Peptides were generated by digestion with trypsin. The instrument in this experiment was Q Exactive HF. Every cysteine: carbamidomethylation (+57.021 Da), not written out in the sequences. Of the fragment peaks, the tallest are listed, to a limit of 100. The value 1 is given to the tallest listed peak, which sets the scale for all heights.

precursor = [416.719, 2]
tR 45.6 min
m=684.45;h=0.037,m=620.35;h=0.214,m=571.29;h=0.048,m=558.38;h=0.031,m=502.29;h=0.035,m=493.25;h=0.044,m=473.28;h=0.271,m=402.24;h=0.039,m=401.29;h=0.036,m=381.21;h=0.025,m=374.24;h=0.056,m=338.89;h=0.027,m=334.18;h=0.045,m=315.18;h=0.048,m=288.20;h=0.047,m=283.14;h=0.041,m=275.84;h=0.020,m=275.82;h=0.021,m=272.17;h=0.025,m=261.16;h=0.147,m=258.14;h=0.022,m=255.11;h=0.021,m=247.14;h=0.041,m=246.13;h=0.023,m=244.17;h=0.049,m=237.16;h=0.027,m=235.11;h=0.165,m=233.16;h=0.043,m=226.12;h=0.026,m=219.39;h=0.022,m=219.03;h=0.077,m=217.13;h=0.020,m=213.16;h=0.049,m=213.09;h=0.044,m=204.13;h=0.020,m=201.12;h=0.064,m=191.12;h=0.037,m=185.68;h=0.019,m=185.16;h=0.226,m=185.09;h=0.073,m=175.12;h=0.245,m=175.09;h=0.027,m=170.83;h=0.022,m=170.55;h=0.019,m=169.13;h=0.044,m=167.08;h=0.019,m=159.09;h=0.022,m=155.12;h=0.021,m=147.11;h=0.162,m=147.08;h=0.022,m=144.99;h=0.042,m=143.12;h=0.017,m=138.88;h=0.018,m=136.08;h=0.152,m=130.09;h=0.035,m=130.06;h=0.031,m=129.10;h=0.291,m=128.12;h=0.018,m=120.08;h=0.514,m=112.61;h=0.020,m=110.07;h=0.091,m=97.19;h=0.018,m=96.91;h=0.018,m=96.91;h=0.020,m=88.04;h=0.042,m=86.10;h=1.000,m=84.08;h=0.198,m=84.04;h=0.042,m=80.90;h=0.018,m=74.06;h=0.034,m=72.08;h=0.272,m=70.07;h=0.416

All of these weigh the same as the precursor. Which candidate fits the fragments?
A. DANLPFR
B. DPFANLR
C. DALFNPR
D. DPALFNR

Final answer: B, DPFANLR. Matched b and y ions: 1 for A, 6 for B, 2 for C and 3 for D.

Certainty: almost certain, 98%
Fragment ions: 86.10 is imm L/I, 120.08 is imm F, 70.07 is imm P, 473.28 is y4, 175.12 is y1, 620.35 is y5, 185.09 is a2, 288.20 is y2, 213.09 is b2, 88.04 is a1, 402.24 is y3